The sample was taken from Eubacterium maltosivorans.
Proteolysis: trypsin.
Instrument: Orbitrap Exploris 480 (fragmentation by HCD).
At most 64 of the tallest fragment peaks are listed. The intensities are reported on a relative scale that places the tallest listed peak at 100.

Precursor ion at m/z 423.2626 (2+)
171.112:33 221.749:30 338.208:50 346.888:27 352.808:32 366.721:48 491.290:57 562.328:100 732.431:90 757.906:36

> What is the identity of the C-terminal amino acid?
Lysine (K).

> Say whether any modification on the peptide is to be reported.
The answer is no.

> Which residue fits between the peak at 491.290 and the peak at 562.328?
Observed difference: 71.038. Matching residue: alanine (A). Residue mass: 71.037.

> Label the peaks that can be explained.
491.290 -> y4; 562.328 -> y5; 338.208 -> y6^2+; 732.431 -> y7; 366.721 -> y7^2+; 171.112 -> b2

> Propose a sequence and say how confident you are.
{"LGLATSRK": 0.99}

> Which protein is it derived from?
Small ribosomal subunit protein uS4 (rpsD, A0A4P9CAH6), residues 108 to 115.